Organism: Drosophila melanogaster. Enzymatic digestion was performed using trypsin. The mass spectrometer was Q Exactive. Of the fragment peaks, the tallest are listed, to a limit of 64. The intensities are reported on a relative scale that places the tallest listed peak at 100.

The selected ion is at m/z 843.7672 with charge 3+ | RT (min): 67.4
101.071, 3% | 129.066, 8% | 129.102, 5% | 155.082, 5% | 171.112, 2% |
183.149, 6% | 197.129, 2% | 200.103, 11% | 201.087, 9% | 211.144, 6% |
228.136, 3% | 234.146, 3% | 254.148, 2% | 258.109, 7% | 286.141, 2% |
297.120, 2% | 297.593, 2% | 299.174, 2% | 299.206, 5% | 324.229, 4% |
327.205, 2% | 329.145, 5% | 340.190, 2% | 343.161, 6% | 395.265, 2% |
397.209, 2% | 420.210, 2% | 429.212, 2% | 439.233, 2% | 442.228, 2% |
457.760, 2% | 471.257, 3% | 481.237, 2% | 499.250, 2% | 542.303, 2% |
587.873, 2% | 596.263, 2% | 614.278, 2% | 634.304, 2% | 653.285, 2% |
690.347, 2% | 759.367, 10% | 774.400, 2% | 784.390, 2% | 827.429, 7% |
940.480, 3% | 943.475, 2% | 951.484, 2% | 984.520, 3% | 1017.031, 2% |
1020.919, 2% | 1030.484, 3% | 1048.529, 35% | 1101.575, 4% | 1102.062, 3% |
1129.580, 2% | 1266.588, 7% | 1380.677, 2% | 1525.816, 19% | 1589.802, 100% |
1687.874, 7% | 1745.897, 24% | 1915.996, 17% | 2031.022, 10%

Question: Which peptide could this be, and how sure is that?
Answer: GAAEGLDGLGVPIIAM[Oxidation]PSTTNKGESK (near certain, 99%)

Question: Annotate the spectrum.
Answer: 234.146 is y2 | 420.210 is y4 | 951.484 is y9 | 1048.529 is y10 | 1266.588 is y12 | 690.347 is y13 2+ | 1589.802 is y15 | 1745.897 is y17 | 1915.996 is y19 | 2031.022 is y20 | 129.066 is b2 | 200.103 is b3 | 329.145 is b4 | 499.250 is b6 | 614.278 is b7 | 784.390 is b9 | 940.480 is b11 | 129.102 is y1-H2O | 1525.816 is y15-CH4SO | 481.237 is b6-H2O | 596.263 is b7-H2O | 653.285 is b8-H2O | 101.071 is a2 | 471.257 is a6 | 171.112 is int. GL | 183.149 is int. PI-CO | 197.129 is int. VP | 201.087 is int. AE | 211.144 is int. PI | 228.136 is int. GLG | 254.148 is int. GVP | 258.109 is int. AEG | 286.141 is int. GLD | 324.229 is int. PII | 327.205 is int. GLGV | 343.161 is int. GLDG | 395.265 is int. PIIA | 429.212 is int. NKGE | 542.303 is int. PIIAM[Oxidation]

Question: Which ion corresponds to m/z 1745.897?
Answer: m/z 1745.897 corresponds to y17, i.e. the last 17 residues (GVPIIAMPSTTNKGESK), charge 1+.

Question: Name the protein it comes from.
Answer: GM14349p (anon-WO0153538.36, Q9VAC1), residues 383 to 408.

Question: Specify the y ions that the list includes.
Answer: y2, y4, y9, y10, y12, y13, y15, y17, y19 and y20.